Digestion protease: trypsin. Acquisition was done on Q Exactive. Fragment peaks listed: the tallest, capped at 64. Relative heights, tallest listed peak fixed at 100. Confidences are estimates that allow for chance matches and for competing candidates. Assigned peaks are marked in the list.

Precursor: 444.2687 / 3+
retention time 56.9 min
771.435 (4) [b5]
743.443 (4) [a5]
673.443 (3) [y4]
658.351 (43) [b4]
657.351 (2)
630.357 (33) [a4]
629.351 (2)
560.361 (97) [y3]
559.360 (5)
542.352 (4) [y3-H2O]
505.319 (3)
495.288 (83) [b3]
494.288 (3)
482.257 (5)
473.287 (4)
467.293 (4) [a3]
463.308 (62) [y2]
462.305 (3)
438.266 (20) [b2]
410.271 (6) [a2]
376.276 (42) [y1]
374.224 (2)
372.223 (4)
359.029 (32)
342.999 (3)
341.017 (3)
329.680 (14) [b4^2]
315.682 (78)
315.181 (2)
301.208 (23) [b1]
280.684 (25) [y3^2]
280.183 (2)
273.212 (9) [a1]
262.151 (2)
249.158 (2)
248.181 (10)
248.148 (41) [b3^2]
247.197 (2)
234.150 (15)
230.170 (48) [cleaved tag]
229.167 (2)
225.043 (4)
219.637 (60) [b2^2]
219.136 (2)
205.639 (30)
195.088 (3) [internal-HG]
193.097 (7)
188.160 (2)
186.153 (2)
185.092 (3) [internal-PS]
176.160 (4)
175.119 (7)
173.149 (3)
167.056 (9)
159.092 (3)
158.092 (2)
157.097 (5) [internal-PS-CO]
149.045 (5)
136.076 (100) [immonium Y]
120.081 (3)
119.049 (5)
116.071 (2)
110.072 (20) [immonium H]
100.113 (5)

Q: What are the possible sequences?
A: [+229.1629]-AHGYIPSK[+229.1629]
Estimated confidence: 99%

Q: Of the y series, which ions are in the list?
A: y1, y2, y3 and y4.

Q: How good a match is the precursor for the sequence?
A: The theoretical value, m/z 444.2676, yields a relative error of +2.4 ppm.